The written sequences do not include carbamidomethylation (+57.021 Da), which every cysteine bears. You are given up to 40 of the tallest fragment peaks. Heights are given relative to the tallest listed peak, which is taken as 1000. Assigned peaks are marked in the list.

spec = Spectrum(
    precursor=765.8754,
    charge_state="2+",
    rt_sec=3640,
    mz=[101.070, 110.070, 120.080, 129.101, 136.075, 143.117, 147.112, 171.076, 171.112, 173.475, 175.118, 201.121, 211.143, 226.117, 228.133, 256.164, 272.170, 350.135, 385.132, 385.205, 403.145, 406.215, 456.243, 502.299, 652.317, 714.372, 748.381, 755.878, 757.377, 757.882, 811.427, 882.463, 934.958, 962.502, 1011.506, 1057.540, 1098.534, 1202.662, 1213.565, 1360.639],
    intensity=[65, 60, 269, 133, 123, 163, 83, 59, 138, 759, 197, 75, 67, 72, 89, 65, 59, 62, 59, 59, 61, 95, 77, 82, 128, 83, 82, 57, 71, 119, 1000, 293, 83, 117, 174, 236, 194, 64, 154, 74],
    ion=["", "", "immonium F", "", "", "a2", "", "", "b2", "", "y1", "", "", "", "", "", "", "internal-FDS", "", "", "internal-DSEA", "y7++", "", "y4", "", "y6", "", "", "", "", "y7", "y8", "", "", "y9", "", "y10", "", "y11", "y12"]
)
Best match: AVFDSEAPPDVVER [99%]
Calculated mass: 1529.7362 Da; Precursor error: +0.0 ppm; Intensity explained: 52%; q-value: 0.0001

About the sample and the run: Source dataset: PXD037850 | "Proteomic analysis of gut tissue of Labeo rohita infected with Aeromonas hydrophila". Derived from Labeo rohita. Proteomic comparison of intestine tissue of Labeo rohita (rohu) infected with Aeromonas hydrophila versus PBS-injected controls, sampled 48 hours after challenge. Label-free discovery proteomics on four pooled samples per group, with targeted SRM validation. The sample: material: intestine tissue; treatment: vehicle (PBS injection); time: 48 hours post infection. Enzymatic digestion was performed using trypsin. Precursors were fragmented using HCD; instrument: Orbitrap Fusion.